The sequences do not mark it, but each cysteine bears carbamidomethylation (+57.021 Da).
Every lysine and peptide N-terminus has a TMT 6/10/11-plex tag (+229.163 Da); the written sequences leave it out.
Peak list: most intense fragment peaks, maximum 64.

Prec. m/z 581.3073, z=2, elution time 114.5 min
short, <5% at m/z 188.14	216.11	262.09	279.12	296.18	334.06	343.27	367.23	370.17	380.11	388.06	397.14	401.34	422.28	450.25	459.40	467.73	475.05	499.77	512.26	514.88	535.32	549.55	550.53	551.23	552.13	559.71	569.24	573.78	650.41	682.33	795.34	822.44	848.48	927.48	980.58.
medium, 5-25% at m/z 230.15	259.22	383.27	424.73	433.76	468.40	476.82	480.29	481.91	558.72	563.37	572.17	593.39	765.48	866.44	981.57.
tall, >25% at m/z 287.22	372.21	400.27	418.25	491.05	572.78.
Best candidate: HLLGDTNY (99%)
Elemental formula: C49[13C]4H81N12[15N]O16 | Share of listed intensity explained: 43% | Bond coverage: 7 of 7 | Observed mass: 1160.600 Da | Peptide ends: one end was not made by the enzyme | Order taken from the database: none
Peak assignments:
296.18  y2+
367.23  b1+
383.27  b5++
397.14  y3+
433.76  b6++
480.29  b2+
481.91  b7-H2O++
491.05  b7++
551.23  y5-H2O+
552.13  y5-NH3+
569.24  y5+
572.78  parent-H2O++
593.39  b3+
650.41  b4+
682.33  y6+
765.48  b5+
795.34  y7+
848.48  b6-H2O+
866.44  b6+
980.58  b7+

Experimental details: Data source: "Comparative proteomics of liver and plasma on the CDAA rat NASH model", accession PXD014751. The biological material was derived from Rattus norvegicus. Sample conditions: strain: Han Wistar (RjHan:WI); time: 12 weeks on diet; diet: CDAA and CSAA animals mixed in one TMT plex. The digesting enzyme was trypsin. The measurements used Orbitrap Fusion Lumos as the mass spectrometer and CID for fragmentation. Fragment masses are of low resolution, good to about 0.5 m/z.